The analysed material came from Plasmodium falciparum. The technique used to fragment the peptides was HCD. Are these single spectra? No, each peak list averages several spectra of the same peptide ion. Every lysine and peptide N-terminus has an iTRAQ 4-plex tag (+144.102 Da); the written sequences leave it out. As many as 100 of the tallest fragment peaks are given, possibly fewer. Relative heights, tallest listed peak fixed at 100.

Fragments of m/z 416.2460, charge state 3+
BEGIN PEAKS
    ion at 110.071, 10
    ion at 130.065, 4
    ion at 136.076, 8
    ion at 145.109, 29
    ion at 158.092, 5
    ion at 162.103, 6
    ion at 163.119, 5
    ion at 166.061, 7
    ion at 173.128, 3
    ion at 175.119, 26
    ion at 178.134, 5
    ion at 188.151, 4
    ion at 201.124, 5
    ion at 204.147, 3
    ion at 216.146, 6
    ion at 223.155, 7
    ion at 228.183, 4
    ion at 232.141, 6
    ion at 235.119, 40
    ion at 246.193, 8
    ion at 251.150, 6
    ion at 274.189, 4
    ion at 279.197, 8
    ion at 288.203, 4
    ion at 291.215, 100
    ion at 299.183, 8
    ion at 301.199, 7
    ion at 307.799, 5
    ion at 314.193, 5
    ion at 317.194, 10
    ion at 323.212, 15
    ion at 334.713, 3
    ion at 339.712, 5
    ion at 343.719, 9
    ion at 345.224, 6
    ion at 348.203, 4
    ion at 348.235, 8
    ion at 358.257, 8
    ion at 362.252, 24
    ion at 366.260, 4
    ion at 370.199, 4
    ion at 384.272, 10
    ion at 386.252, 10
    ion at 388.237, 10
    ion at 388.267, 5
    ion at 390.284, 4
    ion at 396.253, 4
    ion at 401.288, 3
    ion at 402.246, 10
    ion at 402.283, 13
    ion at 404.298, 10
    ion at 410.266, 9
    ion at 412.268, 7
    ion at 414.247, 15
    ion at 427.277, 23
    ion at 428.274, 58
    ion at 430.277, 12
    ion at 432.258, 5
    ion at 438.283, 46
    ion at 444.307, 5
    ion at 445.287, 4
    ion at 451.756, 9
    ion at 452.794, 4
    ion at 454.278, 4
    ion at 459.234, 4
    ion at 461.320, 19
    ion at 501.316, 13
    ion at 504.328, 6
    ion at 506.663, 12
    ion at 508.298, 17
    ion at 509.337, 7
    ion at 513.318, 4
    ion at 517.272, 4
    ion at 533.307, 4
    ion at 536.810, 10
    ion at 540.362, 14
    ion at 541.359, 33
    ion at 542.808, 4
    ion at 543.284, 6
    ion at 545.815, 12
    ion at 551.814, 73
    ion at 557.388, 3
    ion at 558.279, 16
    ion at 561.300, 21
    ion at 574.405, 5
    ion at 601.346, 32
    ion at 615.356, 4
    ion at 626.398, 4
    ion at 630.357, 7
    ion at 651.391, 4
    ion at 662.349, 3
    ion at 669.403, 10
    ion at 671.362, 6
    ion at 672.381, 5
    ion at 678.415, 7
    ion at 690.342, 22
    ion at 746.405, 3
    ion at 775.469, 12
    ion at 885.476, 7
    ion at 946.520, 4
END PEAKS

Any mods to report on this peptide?
No, none.

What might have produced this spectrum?
SLSEEILRR
Probability correct: 0.99

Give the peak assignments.
whole tag = 145.109; y(1)-NH3 = 158.092; y(1) = 175.119; a(1) = 204.147; b(1) = 232.141; y(4)²⁺ = 279.197; y(2)-NH3 = 314.193; y(5)-H2O²⁺ = 334.713; y(5)²⁺ = 343.719; b(2) = 345.224; b(3)-H2O = 414.247; y(3)-NH3 = 427.277; b(3) = 432.258; y(3) = 444.307; y(7)²⁺ = 451.756; y(8)²⁺ = 508.298; a(4) = 533.307; b(8)²⁺ = 536.810; y(4)-NH3 = 540.362; b(4)-H2O = 543.284; y(4) = 557.388; b(4) = 561.300; a(5) = 662.349; y(5)-NH3 = 669.403; b(5) = 690.342; y(7)-NH3 = 885.476

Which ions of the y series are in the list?
y1, y3, y4, y5, y7 and y8.

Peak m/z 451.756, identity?
The ion y(7)²⁺ accounts for m/z 451.756: the last 7 residues (SEEILRR), charge 2+.

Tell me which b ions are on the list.
b1, b2, b3, b4, b5 and b8.